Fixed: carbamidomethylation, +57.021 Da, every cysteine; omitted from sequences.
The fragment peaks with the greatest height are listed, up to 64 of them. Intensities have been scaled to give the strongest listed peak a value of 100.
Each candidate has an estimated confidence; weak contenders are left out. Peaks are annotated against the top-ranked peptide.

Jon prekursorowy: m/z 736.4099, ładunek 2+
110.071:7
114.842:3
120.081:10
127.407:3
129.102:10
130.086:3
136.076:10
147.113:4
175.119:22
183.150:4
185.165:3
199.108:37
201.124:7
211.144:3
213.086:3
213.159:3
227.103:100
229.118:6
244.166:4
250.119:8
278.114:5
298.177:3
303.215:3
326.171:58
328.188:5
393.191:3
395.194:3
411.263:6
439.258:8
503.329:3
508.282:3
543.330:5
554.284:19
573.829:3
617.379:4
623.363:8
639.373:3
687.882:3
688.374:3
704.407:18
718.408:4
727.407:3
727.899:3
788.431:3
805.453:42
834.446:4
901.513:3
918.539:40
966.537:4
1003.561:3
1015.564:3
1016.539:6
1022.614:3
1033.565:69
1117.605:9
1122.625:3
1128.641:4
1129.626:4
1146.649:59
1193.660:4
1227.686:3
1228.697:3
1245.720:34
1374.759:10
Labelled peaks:
175.119 → y1
303.215 → y2
503.329 → y4
617.379 → y5
704.407 → y6
805.453 → y7
918.539 → y8
1033.565 → y9
1146.649 → y10
573.829 → y10^2
1245.720 → y11
623.363 → y11^2
1374.759 → y12
687.882 → y12^2
227.103 → b2
326.171 → b3
439.258 → b4
554.284 → b5
788.431 → y7-17
901.513 → y8-17
1015.564 → y9-18
1016.539 → y9-17
508.282 → y9-18^2
1128.641 → y10-18
1129.626 → y10-17
1228.697 → y11-17
199.108 → a2
298.177 → a3
411.263 → a4
727.407 → precursor-18^2
727.899 → precursor-17^2
185.165 → internal VL-28
201.124 → internal SL
213.159 → internal VL
229.118 → internal EV
328.188 → internal VLD
Possible identities:
- PEVLDLTSNSLKR: 99%
Modifications: none
Formula: C63H110N18O22
Monoisotopic mass: 1470.8042 Da
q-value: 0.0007
Termini: one end was not made by the enzyme
Stretches of unproven order: S10-L11

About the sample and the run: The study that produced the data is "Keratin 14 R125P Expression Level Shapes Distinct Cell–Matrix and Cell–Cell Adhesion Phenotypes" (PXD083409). The sample was taken from Homo sapiens. The study asks how the expression level of the dominant keratin 14 R125P mutation, which causes epidermolysis bullosa simplex, reshapes the adhesome and matrisome. Integrin adhesion complexes were isolated from isogenic human keratinocyte lines expressing defined ratios of wild-type and mutant K14 and quantified by label-free spectral-count proteomics. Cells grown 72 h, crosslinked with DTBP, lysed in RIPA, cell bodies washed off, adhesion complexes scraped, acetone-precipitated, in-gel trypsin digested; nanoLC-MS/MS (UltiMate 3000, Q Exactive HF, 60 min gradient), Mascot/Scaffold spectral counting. Sample details: material: integrin adhesion complexes from keratinocytes; time: 72 h culture; extract: DTBP-crosslinked integrin adhesion complex isolation, in-gel trypsin digestion. Peptides were generated by digestion with trypsin. What were the spectra measured on? Q Exactive HF.